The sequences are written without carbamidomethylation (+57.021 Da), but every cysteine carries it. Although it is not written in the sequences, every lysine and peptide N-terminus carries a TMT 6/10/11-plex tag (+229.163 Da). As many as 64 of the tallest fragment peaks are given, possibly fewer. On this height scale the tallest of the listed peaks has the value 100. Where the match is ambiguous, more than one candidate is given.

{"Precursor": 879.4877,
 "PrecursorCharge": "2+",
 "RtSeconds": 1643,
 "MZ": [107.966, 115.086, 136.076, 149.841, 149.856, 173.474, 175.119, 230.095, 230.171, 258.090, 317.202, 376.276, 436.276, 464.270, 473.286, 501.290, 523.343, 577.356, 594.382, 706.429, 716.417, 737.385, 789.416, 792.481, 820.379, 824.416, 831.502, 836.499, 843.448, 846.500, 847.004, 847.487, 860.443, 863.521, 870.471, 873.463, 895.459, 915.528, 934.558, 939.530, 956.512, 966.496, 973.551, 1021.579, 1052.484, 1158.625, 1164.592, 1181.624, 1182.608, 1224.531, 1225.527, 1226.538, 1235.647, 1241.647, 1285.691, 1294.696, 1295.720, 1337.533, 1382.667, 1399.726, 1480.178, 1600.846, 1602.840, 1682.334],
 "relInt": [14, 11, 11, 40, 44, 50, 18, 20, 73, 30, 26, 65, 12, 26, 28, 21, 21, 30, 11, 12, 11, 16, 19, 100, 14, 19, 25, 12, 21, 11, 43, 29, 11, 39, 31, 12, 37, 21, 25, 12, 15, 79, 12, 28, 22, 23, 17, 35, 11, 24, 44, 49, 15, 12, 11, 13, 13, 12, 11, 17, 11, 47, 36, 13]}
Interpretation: SFICSAAPTAFK - confident
Mods: only the fixed ones | Bond coverage: 10 of 11 | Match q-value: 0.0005 | Source protein: Peptidase M11 gametolysin domain-containing protein (CHLRE_06g278152v5, A0A2K3DP11) | Measured neutral mass: 1756.961 Da
Explained peaks: 230.17 [cleaved tag], 317.20 [b1], 376.28 [y1], 436.28 [a2], 464.27 [b2], 523.34 [y2], 577.36 [b3], 594.38 [y3], 737.39 [b4], 792.48 [y5], 824.42 [b5], 846.50 [y6-NH3], 863.52 [y6], 870.47 [precursor-H2O++], 895.46 [b6], 934.56 [y7], 966.50 [b7], 1021.58 [y8], 1164.59 [b9], 1181.62 [y9], 1294.70 [y10]

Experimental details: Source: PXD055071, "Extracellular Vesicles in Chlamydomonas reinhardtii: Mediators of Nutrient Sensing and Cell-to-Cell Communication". Derived from Chlamydomonas reinhardtii. Sample conditions: material: extracellular vesicles from culture medium. The peptides come from proteins digested with trypsin. Tandem mass spectra were obtained on Orbitrap Fusion by means of HCD fragmentation.